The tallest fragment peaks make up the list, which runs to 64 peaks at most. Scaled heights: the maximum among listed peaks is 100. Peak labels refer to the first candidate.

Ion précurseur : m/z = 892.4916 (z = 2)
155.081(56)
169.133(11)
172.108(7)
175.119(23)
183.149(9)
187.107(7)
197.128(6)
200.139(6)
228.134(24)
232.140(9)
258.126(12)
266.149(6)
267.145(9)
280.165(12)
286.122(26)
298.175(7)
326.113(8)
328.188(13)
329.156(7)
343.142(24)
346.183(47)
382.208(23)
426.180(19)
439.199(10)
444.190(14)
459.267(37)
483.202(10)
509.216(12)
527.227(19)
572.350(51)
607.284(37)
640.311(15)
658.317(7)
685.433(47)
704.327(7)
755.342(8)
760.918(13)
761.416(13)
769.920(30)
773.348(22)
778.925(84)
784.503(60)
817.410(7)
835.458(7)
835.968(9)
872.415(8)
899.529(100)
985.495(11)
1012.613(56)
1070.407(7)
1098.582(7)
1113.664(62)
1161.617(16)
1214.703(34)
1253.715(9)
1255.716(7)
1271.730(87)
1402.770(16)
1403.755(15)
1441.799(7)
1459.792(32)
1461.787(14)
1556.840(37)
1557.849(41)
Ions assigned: y1+ +R (175.119) | y2+ +G (232.140) | y3+ +N (346.183) | y4+ +I (459.267) | y5+ +L (572.350) | y6+ +I (685.433) | y7+ +V (784.503) | y8+ +D (899.529) | y9+ +I (1012.613) | y10+ +T (1113.664) | y11+ +T (1214.703) | y12+ +G (1271.730) | y13+ +M (1402.770) | y14+ +G (1459.792) | y15+ +P (1556.840) | y15++ (778.925) | b2+ +(carb)-AL (228.134) | b4+ +PG (382.208) | y3-NH3+ (329.156) | y12-H2O+ (1253.715) | y15-H2O++ (769.920) | a2+ (200.139) | PG internal (155.081) | PGM internal (286.122) | IDV internal (328.188) | PGMG internal (343.142) | PGMGT internal (444.190) | y15+ M+1 (1557.849)
Peptide candidates:
1. (carb)-ALPGMGTTIDVILINGR [probable]
Cleavages seen: 15 of 16; Order not fixed by the main ion series: A1-L2

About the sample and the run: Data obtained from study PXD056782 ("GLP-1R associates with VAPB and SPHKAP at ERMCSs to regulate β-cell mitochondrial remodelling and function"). The sample comes from Rattus norvegicus. Enzyme used for proteolysis: trypsin. Spectra from Q Exactive, fragmentation method HCD.